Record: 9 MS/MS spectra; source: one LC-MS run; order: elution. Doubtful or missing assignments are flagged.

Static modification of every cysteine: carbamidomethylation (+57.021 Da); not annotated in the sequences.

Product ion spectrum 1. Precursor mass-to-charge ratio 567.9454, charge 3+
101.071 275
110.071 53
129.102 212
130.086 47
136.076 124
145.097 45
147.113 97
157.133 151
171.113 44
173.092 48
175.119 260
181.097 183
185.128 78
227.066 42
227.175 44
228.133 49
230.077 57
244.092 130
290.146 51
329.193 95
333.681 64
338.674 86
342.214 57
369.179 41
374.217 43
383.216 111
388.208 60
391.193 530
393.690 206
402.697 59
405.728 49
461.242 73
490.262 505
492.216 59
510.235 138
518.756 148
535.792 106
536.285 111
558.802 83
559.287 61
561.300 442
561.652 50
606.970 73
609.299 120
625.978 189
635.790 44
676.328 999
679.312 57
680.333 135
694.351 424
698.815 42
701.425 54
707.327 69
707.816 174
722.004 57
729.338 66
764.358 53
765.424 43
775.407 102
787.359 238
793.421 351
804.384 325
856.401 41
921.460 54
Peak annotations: -
Candidate sequences: unknown

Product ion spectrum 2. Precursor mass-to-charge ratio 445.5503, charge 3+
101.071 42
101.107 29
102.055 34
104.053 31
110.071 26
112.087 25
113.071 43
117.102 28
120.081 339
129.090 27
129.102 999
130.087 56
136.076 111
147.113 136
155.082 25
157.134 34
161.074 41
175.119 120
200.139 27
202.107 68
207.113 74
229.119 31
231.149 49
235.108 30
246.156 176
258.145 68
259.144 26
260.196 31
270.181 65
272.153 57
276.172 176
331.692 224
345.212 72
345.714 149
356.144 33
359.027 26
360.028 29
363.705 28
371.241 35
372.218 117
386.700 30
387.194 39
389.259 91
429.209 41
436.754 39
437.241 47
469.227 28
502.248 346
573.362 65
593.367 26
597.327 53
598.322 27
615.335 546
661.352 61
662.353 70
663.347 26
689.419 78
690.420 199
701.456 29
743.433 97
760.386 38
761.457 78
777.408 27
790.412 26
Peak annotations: -
Candidate sequences: not identified

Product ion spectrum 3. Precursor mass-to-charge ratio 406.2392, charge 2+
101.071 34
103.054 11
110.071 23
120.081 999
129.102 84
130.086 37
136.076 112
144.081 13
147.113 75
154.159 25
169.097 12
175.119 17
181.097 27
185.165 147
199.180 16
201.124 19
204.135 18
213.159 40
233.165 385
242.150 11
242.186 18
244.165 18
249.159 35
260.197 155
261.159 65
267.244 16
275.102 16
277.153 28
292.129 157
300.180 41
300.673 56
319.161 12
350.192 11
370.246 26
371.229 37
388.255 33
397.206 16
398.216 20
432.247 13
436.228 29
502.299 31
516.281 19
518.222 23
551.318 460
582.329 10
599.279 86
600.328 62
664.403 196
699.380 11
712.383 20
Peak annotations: 120.081 -> imm(F) | 129.102 -> y1-H2O+ | 130.086 -> y1-NH3+ | 147.113 -> y1+ | 201.124 -> internal-SI | 233.165 -> a2+ | 242.186 -> y2-H2O+ | 260.197 -> y2+ | 261.159 -> b2+ | 292.129 -> internal-GFS | 551.318 -> y5+ | 664.403 -> y6+
Candidate sequences:
1. FLGFSIK [low, 40%]

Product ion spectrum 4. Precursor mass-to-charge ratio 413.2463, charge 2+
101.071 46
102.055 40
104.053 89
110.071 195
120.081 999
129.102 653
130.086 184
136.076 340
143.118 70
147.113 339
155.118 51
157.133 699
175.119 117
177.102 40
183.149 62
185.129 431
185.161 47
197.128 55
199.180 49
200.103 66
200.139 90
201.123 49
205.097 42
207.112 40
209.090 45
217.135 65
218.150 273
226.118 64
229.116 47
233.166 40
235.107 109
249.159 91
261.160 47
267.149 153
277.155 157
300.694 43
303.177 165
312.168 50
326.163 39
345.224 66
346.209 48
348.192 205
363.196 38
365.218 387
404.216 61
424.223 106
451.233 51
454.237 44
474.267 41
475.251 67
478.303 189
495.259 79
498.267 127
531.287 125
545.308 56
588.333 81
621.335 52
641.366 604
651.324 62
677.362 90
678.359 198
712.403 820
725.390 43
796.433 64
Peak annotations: 120.081 -> imm(F) | 129.102 -> y1-H2O+ | 130.086 -> y1-NH3+ | 136.076 -> imm(Y) | 147.113 -> y1+ | 157.133 -> a2+ | 185.129 -> b2+ | 200.139 -> y2-H2O+ | 201.123 -> y2-NH3+ | 207.112 -> internal-AY-CO | 218.150 -> y2+ | 233.166 -> internal-LF-CO | 235.107 -> internal-AY | 249.159 -> internal-YL-CO | 261.160 -> internal-LF | 277.155 -> internal-YL | 348.192 -> b3+ | 365.218 -> y3+ | 424.223 -> internal-YLF | 478.303 -> y4+ | 495.259 -> internal-AYLF | 641.366 -> y5+ | 712.403 -> y6+
Candidate sequences:
1. IAYLFAK [very high, 98%]
Probable second peptide in the scan: DKAQAHIEAGAK (3+, m/z 413.55): 346.209 -> y4+ | 475.251 -> y5+ | 588.333 -> y6+ | 651.324 -> b6+ | 725.390 -> y7+ | 796.433 -> y8+

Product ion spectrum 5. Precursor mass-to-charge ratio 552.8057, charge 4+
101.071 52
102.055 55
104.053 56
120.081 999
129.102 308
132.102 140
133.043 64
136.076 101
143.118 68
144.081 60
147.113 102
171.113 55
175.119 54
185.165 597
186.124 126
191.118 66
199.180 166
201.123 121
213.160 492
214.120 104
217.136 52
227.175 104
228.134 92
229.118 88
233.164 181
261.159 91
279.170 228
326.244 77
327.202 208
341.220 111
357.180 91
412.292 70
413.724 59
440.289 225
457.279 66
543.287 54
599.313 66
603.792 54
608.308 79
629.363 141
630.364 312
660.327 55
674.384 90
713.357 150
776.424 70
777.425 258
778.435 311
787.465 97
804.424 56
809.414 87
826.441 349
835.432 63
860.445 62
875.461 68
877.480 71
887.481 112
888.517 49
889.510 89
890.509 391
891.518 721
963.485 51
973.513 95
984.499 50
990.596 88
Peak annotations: -
Candidate sequences: no reliable match

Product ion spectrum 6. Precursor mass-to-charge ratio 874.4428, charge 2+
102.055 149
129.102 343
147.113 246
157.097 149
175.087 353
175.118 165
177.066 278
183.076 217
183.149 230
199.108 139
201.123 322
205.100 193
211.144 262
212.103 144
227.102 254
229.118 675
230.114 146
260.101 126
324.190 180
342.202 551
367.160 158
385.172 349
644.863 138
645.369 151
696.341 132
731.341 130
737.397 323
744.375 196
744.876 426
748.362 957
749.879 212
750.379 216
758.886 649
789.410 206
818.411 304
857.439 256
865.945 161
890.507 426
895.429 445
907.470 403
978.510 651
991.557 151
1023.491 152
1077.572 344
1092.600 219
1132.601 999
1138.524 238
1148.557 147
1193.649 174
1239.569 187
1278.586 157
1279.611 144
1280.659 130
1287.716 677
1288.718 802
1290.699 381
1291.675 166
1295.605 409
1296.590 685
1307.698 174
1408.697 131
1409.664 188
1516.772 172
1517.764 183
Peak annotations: 102.055 -> imm(E) | 129.102 -> y1-H2O+ | 147.113 -> y1+ | 750.379 -> y14-H2O++ | 865.945 -> prec-NH3++ | 1077.572 -> y10+ | 1287.716 -> y12+ | 1288.718 -> y12+ 13C | 1517.764 -> y14+
Candidate sequences:
1. TEETLPTPNTPYGISK [very low, 30%]
2. TDSHRVYVSESALQR [very low, 15%]

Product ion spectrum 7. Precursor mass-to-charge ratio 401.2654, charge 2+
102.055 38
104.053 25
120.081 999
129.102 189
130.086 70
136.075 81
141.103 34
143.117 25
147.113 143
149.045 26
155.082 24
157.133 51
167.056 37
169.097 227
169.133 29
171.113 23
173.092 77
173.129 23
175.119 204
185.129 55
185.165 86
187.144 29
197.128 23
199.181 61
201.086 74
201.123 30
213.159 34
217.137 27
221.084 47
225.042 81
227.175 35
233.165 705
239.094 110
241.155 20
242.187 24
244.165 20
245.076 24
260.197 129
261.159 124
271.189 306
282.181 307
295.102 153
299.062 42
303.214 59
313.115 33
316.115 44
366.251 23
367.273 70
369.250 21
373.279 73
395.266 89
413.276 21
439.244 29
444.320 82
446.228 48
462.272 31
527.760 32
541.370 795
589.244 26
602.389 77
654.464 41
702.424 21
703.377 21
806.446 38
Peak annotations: 120.081 -> imm(F) | 129.102 -> y1-H2O+ | 130.086 -> y1-NH3+ | 141.103 -> internal-PA-CO | 147.113 -> y1+ | 157.133 -> internal-AI-CO | 169.097 -> internal-PA | 185.129 -> internal-AI | 199.181 -> internal-IL-CO | 227.175 -> internal-IL | 233.165 -> a2+ | 242.187 -> y2-H2O+ | 260.197 -> y2+ | 261.159 -> b2+ | 271.189 -> y5++ | 282.181 -> internal-LPA | 373.279 -> y3+ | 395.266 -> internal-LPAI | 444.320 -> y4+ | 541.370 -> y5+
Candidate sequences:
1. FLPAILK [high, 95%]

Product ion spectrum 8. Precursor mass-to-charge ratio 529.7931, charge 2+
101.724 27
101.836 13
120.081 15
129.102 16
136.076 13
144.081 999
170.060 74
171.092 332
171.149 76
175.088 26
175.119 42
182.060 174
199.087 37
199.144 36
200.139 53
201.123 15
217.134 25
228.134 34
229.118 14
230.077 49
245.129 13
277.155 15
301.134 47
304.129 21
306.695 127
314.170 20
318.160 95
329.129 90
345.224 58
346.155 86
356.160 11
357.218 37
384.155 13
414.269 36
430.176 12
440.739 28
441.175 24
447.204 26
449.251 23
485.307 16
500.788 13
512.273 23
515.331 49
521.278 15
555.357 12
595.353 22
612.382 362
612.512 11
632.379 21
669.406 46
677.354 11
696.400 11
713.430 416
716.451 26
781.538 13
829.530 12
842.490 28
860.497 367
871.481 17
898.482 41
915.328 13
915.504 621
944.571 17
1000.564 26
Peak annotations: -
Candidate sequences: unknown

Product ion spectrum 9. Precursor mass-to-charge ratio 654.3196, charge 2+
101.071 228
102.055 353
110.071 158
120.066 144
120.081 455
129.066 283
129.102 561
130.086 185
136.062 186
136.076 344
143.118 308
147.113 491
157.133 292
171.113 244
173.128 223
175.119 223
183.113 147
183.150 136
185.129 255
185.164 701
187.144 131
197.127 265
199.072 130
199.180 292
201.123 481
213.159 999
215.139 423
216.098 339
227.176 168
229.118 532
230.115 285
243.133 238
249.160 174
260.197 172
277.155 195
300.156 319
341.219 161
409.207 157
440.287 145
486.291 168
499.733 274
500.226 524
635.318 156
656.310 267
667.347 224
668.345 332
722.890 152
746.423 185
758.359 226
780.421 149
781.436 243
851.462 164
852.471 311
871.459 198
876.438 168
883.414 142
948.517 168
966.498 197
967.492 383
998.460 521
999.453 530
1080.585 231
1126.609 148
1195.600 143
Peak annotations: -
Candidate sequences: no confident match

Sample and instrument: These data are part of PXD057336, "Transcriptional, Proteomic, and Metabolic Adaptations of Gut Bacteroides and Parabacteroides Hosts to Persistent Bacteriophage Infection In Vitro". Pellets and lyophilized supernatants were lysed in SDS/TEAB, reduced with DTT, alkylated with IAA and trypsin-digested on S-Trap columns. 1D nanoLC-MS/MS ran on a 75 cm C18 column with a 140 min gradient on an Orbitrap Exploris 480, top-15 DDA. Digestion of the proteins employed trypsin. The fragmentation method was HCD, and the measurements were made on Orbitrap Exploris 480.